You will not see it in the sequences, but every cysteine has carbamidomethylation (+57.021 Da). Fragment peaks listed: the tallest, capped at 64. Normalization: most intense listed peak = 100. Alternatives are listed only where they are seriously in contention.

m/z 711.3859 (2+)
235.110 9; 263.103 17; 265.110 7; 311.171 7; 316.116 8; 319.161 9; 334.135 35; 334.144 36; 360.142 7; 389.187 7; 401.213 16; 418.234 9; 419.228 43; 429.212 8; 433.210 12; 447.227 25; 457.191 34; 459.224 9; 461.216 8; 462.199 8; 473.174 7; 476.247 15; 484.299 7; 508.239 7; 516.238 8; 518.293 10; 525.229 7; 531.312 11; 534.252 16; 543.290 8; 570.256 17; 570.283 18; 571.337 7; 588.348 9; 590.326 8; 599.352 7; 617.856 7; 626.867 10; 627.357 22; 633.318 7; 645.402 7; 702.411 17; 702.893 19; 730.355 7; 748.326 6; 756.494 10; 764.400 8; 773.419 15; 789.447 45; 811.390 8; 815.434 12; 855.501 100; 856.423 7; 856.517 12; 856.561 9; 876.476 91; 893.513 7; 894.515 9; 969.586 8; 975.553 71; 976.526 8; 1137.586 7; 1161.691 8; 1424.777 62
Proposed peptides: {"FDAIVSSLLGNTGK": "99%"}
Chemical formula: C63H104N16O21; Precursor mass error: +0.7 ppm; Cleavages seen: 8 of 13; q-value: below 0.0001; From protein: AAA ATPase, central domain protein (Fjoh_3059, A5FFF0); Position in protein: 151-164; Order taken from the database: F1-D2, N11-K14
Peak identities:
  419.228 y_4
  476.247 y_5
  702.411 y_7
  789.447 y_8
  876.476 y_9
  975.553 y_10
  263.103 b_2
  334.144 b_3
  447.227 b_4
  633.318 b_6
  401.213 y_4-H2O
  459.224 y_5-NH3
  571.337 y_12-H2O^2
  429.212 b_4-H2O
  815.434 b_8-H2O
  235.110 a_2

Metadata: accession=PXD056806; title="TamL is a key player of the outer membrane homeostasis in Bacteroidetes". Derived from Flavobacterium johnsoniae. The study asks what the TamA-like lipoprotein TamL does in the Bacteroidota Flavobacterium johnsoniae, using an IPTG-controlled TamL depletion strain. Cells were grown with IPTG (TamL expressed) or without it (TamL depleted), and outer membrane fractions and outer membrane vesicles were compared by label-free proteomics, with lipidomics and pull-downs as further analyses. The sample: medium: CYE medium. Digest: trypsin. Instrument | timsTOF Pro.